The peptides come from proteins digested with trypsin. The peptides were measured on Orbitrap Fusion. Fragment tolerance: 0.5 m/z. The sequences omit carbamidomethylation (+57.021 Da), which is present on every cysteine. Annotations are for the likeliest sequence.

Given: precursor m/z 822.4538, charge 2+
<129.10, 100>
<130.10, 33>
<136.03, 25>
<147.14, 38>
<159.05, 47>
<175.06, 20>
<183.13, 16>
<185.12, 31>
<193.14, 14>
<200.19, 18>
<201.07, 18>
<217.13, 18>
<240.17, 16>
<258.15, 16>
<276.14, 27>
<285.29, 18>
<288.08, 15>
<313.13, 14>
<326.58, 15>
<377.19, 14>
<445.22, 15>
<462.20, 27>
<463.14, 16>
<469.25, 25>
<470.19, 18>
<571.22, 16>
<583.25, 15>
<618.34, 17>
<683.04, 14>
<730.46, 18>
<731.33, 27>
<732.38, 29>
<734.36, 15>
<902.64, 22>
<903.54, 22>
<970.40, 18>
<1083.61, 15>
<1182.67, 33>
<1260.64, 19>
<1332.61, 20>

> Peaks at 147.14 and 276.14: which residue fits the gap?
The gap equals 129.00 and corresponds to glutamate (E), which has a residue mass of 129.04.

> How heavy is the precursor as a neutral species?
1642.893 Da, found by subtracting 1.00728 from the m/z and multiplying the difference by 2.

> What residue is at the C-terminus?
K = lysine.

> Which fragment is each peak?
y_1 +K = 147.14, y_2 +E = 276.14, y_3 +W = 462.20, y_11 = 1260.64, b_2 +KA = 200.19, b_3 +L = 313.13, b_10 = 970.40, b_11 +L = 1083.61, b_12 +V = 1182.67, y_1-H2O = 129.10, y_2-H2O = 258.15, y_3-NH3 = 445.22, b_2-NH3 = 183.13, a_3 = 285.29, imm W = 159.05

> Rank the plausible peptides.
KALAGTEVAELVWEK - almost certain